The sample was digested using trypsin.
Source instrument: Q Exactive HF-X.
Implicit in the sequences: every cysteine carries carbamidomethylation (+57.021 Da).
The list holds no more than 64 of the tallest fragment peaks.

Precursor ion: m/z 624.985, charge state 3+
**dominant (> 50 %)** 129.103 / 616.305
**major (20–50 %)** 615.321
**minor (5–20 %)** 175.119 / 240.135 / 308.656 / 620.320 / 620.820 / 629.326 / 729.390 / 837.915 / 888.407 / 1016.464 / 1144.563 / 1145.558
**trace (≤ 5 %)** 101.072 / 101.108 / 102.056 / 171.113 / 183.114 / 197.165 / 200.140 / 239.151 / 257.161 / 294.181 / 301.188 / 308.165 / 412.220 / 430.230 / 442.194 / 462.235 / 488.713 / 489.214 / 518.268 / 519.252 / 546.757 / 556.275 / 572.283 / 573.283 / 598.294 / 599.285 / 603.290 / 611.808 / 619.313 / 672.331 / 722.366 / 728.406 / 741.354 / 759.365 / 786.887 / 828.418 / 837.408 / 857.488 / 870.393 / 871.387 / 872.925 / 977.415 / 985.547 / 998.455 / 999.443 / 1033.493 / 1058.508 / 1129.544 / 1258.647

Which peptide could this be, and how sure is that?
{"KATEGQGSEQKIPGATN(deam)R": "confident, 98%"}

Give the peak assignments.
ion	m/z
y1	175.119
y4	462.235
y5	519.252
y6	616.305
y6^2	308.656
y7	729.390
y8	857.488
y9	985.547
y12	1258.647
y14^2	722.366
y15^2	786.887
y16^2	837.408
y17^2	872.925
b2	200.140
b3	301.188
b4	430.230
b7	672.331
b8	759.365
b9	888.407
b10	1016.464
b11	1144.563
b12^2	629.326
y6-NH3	599.285
b2-NH3	183.114
b4-H2O	412.220
b8-H2O	741.354
b9-H2O	870.393
b9-NH3	871.387
b10-H2O	998.455
b10-NH3	999.443
b12-H2O^2	620.320
b12-NH3^2	620.820
a1	101.108
precursor-NH3^3	619.313
int QK	257.161
int PGATN(deam)	442.194
imm(Q)	101.072
imm(E)	102.056
y16^2+i	837.915
b11+i	1145.558

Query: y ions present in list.
y1, y4, y5, y6, y7, y8, y9, y12, y14, y15, y16 and y17.

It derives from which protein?
Antithrombin-III (SERPINC1, P41361, Bos taurus), residues 62 to 79.

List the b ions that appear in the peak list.
b2, b3, b4, b7, b8, b9, b10, b11 and b12.

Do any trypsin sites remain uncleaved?
Missed sites: 2, after K1 and K11.